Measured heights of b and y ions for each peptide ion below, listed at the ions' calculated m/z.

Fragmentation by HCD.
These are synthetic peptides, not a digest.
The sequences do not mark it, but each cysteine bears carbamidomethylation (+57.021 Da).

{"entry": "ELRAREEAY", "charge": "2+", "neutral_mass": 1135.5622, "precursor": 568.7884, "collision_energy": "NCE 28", "mz": [182.081,253.118,313.690,378.212,399.235,442.733,447.725,478.251,504.267,667.305,738.342], "height": [13.00,7.00,3.00,9.00,3.00,18.01,2.00,11.00,100.00,1.00,5.00], "annotation": ["y1","y2","b5++","b6++","b3","b7++","y7++","b8++","y8++","y5","y6"]}

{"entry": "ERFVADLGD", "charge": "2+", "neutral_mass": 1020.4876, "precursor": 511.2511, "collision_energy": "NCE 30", "mz": [134.045,191.066,304.150,359.680,444.732,532.288,603.325,718.352,831.436,888.457], "height": [35.01,50.00,8.00,5.00,3.00,8.00,11.00,100.00,37.99,14.00], "annotation": ["y1","y2","y3","b6++","b8++","b4","b5","b6","b7","b8"]}

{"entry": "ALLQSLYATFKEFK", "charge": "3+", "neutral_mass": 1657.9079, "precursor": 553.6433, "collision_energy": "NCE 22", "mz": [185.128,294.181,298.213,426.271,517.271,573.813,617.329,681.359,737.901,794.443,799.435,870.472], "height": [22.00,3.00,6.00,2.00,2.00,3.00,22.00,37.99,100.00,3.00,1.00,1.00], "annotation": ["b2","y2","b3","b4","y8++","y9++","y10++","y11++","y12++","y13++","y6","y7"]}

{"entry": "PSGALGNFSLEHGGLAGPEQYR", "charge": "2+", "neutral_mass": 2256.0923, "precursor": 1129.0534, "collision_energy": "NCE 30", "mz": [175.119,313.151,338.182,426.235,466.241,597.299,692.336,744.367,749.358,757.373,820.395,916.440,944.484,990.500,1037.011,1047.522,1080.527,1184.581,1210.585,1313.623,1426.707,1437.712,1513.739,1565.771], "height": [18.99,35.01,10.00,9.00,9.00,9.00,9.00,9.00,54.98,7.00,43.99,20.00,7.00,21.00,20.00,100.00,9.00,68.99,10.00,29.00,11.00,9.00,24.00,9.00], "annotation": ["y1","b4","y2","b5","y3","b7","y5","b8","y6","y14++","y7","y17++","b10","y9","y20++","y10","y21++","y11","b12","y12","y13","b15","y14","b17"]}

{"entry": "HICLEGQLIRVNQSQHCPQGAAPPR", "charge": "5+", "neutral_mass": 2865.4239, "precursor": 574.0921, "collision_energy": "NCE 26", "mz": [175.119,185.116,220.634,251.150,272.172,327.157,355.668,369.224,397.219,411.181,440.262,511.299,524.265,545.764,568.320,639.327,653.308,677.022,692.007,710.329,719.708,724.358,738.715,767.044,774.360,781.729,786.051,793.432,809.730,833.409,838.388,1037.507], "height": [15.55,26.66,11.11,20.00,20.00,4.44,6.67,100.00,6.67,26.66,73.34,13.33,39.99,6.67,64.45,35.55,39.99,46.66,24.44,8.89,13.33,8.89,35.55,8.89,6.67,11.11,66.65,11.11,37.77,6.67,17.77,8.89], "annotation": ["y1","y3++","y4++","b2","y2","b5++","b6++","y3","y8++","b3","y4","y5","b4","y10++","y6","y17+++","b5","y18+++","b17+++","b6","y19+++","b18+++","y20+++","b19+++","y14++","y21+++","b20+++","y8","b21+++","b22+++","b7","b17++"]}

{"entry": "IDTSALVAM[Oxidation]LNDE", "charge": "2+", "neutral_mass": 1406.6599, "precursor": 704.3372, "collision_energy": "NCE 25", "mz": [148.060,229.118,263.087,330.166,377.130,417.198,488.235,490.214,601.319,637.250,700.388,708.287,771.425,807.355,918.460,920.439,991.477,1031.544], "height": [98.00,16.00,39.99,11.00,20.00,3.00,66.99,47.00,45.00,30.00,39.99,100.00,9.00,30.00,11.00,15.00,4.00,4.00], "annotation": ["y1","b2","y2","b3","y3","b4","b5","y4","b6","y5","b7","y6","b8","y7","b9","y8","y9","b10"]}

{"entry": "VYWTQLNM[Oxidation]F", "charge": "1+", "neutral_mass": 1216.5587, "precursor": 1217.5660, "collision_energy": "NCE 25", "mz": [263.139,427.165,449.218,540.249,550.266,668.307,678.325,769.355,791.409,905.452,955.434,1052.487], "height": [13.00,40.99,14.00,40.99,24.00,41.99,64.99,38.99,100.00,33.01,37.99,42.99], "annotation": ["b2","y3","b3","y4","b4","y5","b5","y6","b6","b7","y7","b8"]}

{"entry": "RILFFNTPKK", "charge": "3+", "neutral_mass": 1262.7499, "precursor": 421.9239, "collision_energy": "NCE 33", "mz": [147.113,237.158,270.192,275.208,372.261,383.277,473.308,530.345,587.351,677.413,734.420,791.456], "height": [13.00,2.00,21.00,12.00,46.00,79.00,16.00,100.00,16.00,22.00,12.00,16.00], "annotation": ["y1","y4++","b2","y2","y3","b3","y4","b4","y5","b5","y6","b6"]}

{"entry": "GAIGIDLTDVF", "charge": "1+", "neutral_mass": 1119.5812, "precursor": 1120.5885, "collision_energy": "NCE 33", "mz": [242.150,265.155,299.171,412.255,527.282,640.366,741.414,856.441,955.509], "height": [33.01,5.00,85.99,36.01,100.00,21.00,14.00,50.98,13.00], "annotation": ["b3","y2","b4","b5","b6","b7","b8","b9","b10"]}

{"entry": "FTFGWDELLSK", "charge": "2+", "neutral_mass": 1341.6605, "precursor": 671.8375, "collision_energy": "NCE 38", "mz": [147.113,234.145,249.123,347.229,445.735,453.213,460.313,547.779,589.356,639.293,704.383,890.462,947.483,1094.552,1195.599], "height": [31.57,100.00,91.60,74.76,1.05,5.26,48.41,2.11,41.06,2.11,53.66,28.42,84.23,37.89,7.37], "annotation": ["y1","y2","b2","y3","y7++","b4","y4","y9++","y5","b5","y6","y7","y8","y9","y10"]}

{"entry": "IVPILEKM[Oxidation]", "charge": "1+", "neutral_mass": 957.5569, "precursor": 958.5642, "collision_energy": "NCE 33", "mz": [166.053,213.160,294.148,310.213,423.191,423.297,536.275,536.381,649.359,665.423,746.412,845.480], "height": [8.00,16.00,62.99,24.00,30.00,15.00,38.99,9.00,4.00,13.00,100.00,6.00], "annotation": ["y1","b2","y2","b3","y3","b4","y4","b5","y5","b6","y6","y7"]}